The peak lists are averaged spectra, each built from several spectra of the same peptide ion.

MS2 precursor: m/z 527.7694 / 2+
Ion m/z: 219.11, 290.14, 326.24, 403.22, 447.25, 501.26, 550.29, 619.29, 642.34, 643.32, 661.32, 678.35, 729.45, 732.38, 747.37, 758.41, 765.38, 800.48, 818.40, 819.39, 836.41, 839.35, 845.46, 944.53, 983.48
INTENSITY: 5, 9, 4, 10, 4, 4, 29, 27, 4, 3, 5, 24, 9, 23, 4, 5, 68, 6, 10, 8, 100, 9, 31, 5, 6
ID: AFASQFIDR (confident, 99%)
Modified residues: none; Residues the ladder does not order: D8-R9
Annotation: 403.22 y3, 550.29 y4, 678.35 y5, 836.41 y7, 983.48 y8, 219.11 b2, 290.14 b3, 765.38 b7, 661.32 y5-NH3, 818.40 y7-H2O, 819.39 y7-NH3, 747.37 b7-H2O

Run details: The sample comes from Zea mays. Acquired with CID fragmentation.